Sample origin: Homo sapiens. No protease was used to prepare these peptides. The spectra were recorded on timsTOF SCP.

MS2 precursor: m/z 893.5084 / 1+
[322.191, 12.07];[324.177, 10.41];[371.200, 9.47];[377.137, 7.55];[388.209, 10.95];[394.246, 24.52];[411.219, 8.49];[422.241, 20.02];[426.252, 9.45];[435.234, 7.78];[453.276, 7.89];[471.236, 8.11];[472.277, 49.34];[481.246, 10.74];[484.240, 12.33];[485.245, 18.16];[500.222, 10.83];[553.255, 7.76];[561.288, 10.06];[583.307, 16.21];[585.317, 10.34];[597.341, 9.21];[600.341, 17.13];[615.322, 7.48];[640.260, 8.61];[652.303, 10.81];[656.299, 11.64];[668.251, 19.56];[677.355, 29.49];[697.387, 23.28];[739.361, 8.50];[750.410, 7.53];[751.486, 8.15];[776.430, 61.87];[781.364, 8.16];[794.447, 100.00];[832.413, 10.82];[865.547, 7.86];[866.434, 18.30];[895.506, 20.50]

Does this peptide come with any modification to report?
Modifications to report: none.

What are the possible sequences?
VPPQPGTVV, probability 99%

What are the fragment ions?
394.246 a4, 422.241 b4, 472.277 y5, 481.246 int(PQPGT), 583.307 y6-NH3, 600.341 y6, 677.355 b7, 697.387 y7, 776.430 b8, 794.447 y8

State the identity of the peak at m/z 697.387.
At m/z 697.387: y7, corresponding to the last 7 residues (PQPGTVV), charge 1+.